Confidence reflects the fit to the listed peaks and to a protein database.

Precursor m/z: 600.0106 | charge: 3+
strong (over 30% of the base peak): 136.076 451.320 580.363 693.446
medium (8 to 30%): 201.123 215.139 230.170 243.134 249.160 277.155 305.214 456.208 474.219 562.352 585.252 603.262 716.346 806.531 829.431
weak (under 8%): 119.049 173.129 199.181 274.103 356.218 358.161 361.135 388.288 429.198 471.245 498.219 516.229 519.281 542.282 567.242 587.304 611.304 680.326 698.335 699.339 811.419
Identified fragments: 451.320 = y1 +K[+304.2071] | 580.363 = y2 +E | 693.446 = y3 +L | 806.531 = y4 +L | 201.123 = b2 +LS | 474.219 = b5 +SAD | 587.304 = b6 +I | 716.346 = b7 +E | 829.431 = b8 +I | 562.352 = y2-H2O | 456.208 = b5-H2O | 698.335 = b7-H2O | 811.419 = b8-H2O | 173.129 = a2 | 215.139 = internal IE-CO | 243.134 = internal IE | 249.160 = internal IY-CO | 274.103 = internal SAD | 277.155 = internal IY | 356.218 = internal IEI | 358.161 = internal DIE | 361.135 = internal SSAD | 429.198 = internal ADIE | 471.245 = internal DIEI | 519.281 = internal IEIY | 136.076 = imm(Y) | 305.214 = tag ion
Rank 1: LSSADIEIYLLEK[+304.2071], 99%
Modifications: a TMTpro tag on K13; Molecular formula: C76[13C]7H137N15[15N]2O26; Precursor error: +0.2 ppm; Matched intensity: 87%; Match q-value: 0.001; Taxon: Python bivittatus; Order not shown by the fragments: L1-S2, S3-D5

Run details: Organism(s): Python bivittatus. The digest was prepared with trypsin. What were the spectra measured on? Q Exactive HF-X. Note that fragments of known charge are reported as if singly charged.